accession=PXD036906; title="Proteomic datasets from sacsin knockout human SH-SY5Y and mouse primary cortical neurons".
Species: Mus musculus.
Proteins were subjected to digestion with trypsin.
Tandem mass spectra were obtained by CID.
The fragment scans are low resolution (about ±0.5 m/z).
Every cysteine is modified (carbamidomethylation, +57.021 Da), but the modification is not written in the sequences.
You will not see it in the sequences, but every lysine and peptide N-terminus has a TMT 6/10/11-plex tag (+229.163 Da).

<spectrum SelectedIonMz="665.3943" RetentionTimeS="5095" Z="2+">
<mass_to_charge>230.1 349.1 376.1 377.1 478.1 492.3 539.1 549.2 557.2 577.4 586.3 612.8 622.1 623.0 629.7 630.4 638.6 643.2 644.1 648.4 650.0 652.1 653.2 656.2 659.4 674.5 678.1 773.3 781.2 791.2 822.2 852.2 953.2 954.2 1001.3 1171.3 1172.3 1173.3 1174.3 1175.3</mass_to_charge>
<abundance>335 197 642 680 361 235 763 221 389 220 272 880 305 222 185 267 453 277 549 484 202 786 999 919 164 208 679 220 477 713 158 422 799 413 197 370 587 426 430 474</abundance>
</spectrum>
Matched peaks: [(349.1, "a_1"), (376.1, "y_1"), (377.1, "b_1"), (478.1, "b_2"), (539.1, "y_2"), (549.2, "b_3"), (650.0, "a_4"), (652.1, "y_3"), (656.2, "prec-H2O²⁺"), (678.1, "b_4"), (773.3, "b_5-H2O"), (781.2, "y_4"), (791.2, "b_5"), (852.2, "y_5"), (953.2, "y_6")]
Proposed peptides:
  FTAEIYK | almost certain
Molecular formula: C58[13C]8H102N10[15N]2O16
Calculated monoisotopic mass: 1328.7746 Da
Explained intensity: 46%
Bond coverage: 6 of 6
Species: Mus musculus
Precursor neutral mass: 1328.774 Da
Order not shown by the fragments: none